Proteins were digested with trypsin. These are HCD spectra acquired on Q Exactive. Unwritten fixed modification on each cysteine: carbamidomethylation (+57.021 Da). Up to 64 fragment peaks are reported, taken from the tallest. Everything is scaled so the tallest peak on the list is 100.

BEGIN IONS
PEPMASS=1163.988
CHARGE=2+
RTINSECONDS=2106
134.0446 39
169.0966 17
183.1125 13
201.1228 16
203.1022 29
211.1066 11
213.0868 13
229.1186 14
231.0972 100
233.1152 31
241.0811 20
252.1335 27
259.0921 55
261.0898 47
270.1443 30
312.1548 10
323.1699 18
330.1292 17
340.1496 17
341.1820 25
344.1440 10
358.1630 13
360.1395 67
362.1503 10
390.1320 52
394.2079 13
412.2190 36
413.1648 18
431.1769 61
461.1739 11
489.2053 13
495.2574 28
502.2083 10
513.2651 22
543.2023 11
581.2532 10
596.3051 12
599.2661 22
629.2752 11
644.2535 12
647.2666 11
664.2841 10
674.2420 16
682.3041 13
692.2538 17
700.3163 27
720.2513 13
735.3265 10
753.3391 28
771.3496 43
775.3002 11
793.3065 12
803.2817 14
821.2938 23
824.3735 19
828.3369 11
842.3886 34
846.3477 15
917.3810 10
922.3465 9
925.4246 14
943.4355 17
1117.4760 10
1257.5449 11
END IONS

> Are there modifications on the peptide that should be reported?
No, none to report.

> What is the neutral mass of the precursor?
It comes to 2325.961 Da, via (m/z − 1.00728) × 2.

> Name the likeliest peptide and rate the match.
TEEAPATAATTTETGDSAMEEVD
Posterior probability: 0.99

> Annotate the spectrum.
m/z 231.0972: b2
m/z 360.1395: b3
m/z 431.1769: b4
m/z 259.0921: internal-EE
m/z 390.1320: internal-MEE
m/z 261.0898: internal-ME
m/z 771.3496: b8
m/z 134.0446: y1
m/z 412.2190: internal-PATAA
m/z 842.3886: b9
m/z 233.1152: y2
m/z 270.1443: internal-PAT
m/z 203.1022: a2
m/z 753.3391: b8-H2O
m/z 252.1335: internal-PAT-H2O
m/z 700.3163: b7
m/z 341.1820: internal-APAT
m/z 513.2651: internal-PATAAT
m/z 599.2661: b6
m/z 241.0811: internal-EE-H2O
m/z 824.3735: b9-H2O
m/z 413.1648: b4-H2O
m/z 943.4355: b10
m/z 330.1292: internal-EEA
m/z 169.0966: internal-AP
m/z 340.1496: internal-EEV-H2O
m/z 201.1228: internal-EV-CO
m/z 925.4246: b10-H2O
m/z 229.1186: internal-EV
m/z 213.0868: b2-H2O
m/z 682.3041: b7-H2O
m/z 358.1630: internal-EEV
m/z 211.1066: internal-EV-H2O
m/z 344.1440: y3-H2O
m/z 581.2532: b6-H2O

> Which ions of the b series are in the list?
b2, b3, b4, b6, b7, b8, b9 and b10.

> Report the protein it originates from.
Histidine kinase/HSP90-like ATPase domain-containing protein (BJF96_g10073, A0AA44W839), residues 679 to 701 (not unique: other genes encoding it, 1).

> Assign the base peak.
For m/z 231.0972, the assignment is b2: the first 2 residues (TE), charge 1+.